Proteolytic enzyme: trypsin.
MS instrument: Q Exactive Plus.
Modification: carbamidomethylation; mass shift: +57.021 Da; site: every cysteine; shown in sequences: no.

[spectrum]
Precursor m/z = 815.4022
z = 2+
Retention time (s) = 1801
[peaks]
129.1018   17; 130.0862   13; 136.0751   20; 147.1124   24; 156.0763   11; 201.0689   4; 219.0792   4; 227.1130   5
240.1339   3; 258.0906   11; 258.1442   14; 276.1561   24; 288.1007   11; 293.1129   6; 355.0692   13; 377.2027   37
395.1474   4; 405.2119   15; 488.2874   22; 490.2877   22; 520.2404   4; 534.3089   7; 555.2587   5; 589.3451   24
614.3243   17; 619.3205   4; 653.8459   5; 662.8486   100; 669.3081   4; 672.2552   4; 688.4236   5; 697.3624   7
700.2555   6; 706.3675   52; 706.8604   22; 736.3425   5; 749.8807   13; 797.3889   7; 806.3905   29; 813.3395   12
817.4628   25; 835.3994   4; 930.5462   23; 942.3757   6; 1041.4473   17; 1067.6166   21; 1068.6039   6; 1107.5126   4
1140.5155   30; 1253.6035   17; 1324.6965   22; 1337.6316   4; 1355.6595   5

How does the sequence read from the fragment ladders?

The precursor is at m/z 815.4022, its charge is 2+, and its neutral mass is 1628.790 Da.

y-ion ladder, read starting at the C-terminus, from H2O plus a proton (19.018):
y1 147.1124: +128.0946 = K
y2 276.1561: +129.0437 = E
y3 377.2027: +101.0466 = T
y4 490.2877: +113.0850 = L/I
y6 688.4236: +198.1359 = perhaps V + V
y7 817.4628: +129.0392 = E
y8 930.5462: +113.0834 = L/I
y9 1067.6166: +137.0704 = H
y11 1324.6965: +257.0799 = a gap, perhaps C(+57.02) + P
Delta (MH+ - last y): 305.10 = a gap, left open

b series, read from the N-terminus, beginning at a proton (1.007):
b2 219.0792: +218.0719 = a gap, perhaps A + M(+15.99), or M + S
b? 700.2555: +481.1763 = a gap, left open
b? 813.3395: +113.0840 = L/I
b? 942.3757: +129.0362 = E
b? 1041.4473: +99.0716 = V
b? 1140.5155: +99.0682 = V
b? 1253.6035: +113.0880 = L/I
Last b ion to MH+ minus water: 358.18 = a gap, left open

Given the precursor mass, the b ion at 219.0792 and the y ion at 1324.6965 break bonds that are 87.03 apart: S

That gives [218.0719]S[257.0799]HLEVVLTEK; these steps do not settle the rest. Any L could be I.

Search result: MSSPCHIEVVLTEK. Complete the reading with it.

218.0719 Da is MS, whose residues add up to 218.073.
257.0799 Da is PC(cam), whose residues add up to 257.083.
Peptide mass: 1628.790 Da (calculated).

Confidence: 99%
Annotation: y1 (147.1124), y2 (276.1561), y3 (377.2027), y4 (490.2877), y6 (688.4236), y7 (817.4628), y8 (930.5462), y9 (1067.6166), y9^2 (534.3089), y10^2 (614.3243), y11 (1324.6965), y11^2 (662.8486), y12^2 (706.3675), y13^2 (749.8807), b2 (219.0792), b6 (700.2555), b7 (813.3395), b8 (942.3757), b9 (1041.4473), b10 (1140.5155), b11 (1253.6035), y1-18 (129.1018), y1-17 (130.0862), y2-18 (258.1442), y11-18^2 (653.8459), y12-18^2 (697.3624), b2-18 (201.0689), b3-18 (288.1007), a6 (672.2552), prec-18^2 (806.3905), PC internal (258.0906), PCH internal (395.1474), PCHIEV internal (736.3425)